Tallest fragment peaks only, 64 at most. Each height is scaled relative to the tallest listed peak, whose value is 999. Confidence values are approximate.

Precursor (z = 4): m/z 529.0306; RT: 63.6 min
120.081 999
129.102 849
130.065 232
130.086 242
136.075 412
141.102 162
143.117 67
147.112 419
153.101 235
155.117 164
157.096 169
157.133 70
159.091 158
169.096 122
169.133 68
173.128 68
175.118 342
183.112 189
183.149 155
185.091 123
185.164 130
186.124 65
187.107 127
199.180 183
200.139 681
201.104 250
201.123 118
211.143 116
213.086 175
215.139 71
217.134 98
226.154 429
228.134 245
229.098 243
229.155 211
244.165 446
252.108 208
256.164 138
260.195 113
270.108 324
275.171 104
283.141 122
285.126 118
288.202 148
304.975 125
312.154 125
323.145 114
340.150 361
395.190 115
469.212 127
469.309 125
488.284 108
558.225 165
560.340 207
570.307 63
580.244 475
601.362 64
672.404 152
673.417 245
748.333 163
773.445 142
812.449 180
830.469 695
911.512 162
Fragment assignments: 147.112 [y1 +K], 244.165 [y2 +P], 469.309 [y4 +PK], 812.449 [y7 +DDL], 911.512 [y8 +V], 570.307 [y10++ +PM], 252.108 [b2 +NH], 323.145 [b3 +A], 580.244 [b5 +EQ], 748.333 [b7 +PA], 129.102 [y1-H2O], 130.086 [y1-NH3], 226.154 [y2-H2O]
Sequence: NHAEQPAILPMVDDLPKPK
Confidence: almost certain, 99%
Calculated mass: 2112.1038 Da; Organism: Mus musculus; Neutral mass: 2112.093 Da
Probably co-isolated: NLGTALAELR (2+, m/z 529.30): 175.118 [y1], 228.134 [b2], 288.202 [y2], 488.284 [y4], 601.362 [y5], 672.404 [y6], 773.445 [y7], 830.469 [y8]

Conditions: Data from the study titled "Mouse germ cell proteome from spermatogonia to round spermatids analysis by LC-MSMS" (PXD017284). The sample was prepared from Mus musculus. Sample details: material: male germ cells; fraction: fraction 3. Enzyme: trypsin. Instrument: Q Exactive HF (fragmentation by HCD).